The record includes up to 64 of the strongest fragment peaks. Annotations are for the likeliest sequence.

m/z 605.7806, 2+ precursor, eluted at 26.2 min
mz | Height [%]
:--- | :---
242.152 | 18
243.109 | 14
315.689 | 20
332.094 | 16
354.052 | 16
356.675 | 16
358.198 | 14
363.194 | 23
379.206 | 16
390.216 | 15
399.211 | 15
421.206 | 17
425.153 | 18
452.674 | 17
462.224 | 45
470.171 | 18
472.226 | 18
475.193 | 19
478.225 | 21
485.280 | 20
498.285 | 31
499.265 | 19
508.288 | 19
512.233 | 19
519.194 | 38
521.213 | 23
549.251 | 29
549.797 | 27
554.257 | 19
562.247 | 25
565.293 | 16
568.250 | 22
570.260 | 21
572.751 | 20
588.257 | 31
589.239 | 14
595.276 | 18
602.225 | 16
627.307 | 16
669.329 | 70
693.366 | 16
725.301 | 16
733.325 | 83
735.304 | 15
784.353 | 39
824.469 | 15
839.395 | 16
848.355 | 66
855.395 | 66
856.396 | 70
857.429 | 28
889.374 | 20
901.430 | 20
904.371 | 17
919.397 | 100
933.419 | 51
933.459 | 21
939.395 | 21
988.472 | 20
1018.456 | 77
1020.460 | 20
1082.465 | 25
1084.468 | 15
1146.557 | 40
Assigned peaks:
| m/z | ion |
|---|---|
| 570.260 | y4+ |
| 733.325 | y5+ +Y |
| 848.355 | y6+ +D |
| 919.397 | y7+ +A |
| 1082.465 | y8+ +Y |
| 363.194 | b3+ +KYA |
| 478.225 | b4+ +D |
| 889.374 | b7+ +YTM[+15.9949] |
| 669.329 | y5-CH4SO+ |
| 784.353 | y6-CH4SO+ |
| 855.395 | y7-CH4SO+ |
| 1018.456 | y8-CH4SO+ |
| 725.301 | b6-NH3+ |
| 856.396 | y7-CH4SO+ iso1 |
Match: KYADYTM[+15.9949]FR
Assignment confidence: 99%
Calculated mass: 1209.5488 Da | Intensity explained: 40% | Backbone bonds with an ion: 6 of 8 | Neutral mass: 1209.547 Da

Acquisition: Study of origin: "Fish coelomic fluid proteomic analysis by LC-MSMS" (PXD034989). The digesting enzyme was trypsin. Instrument for these spectra: timsTOF Pro.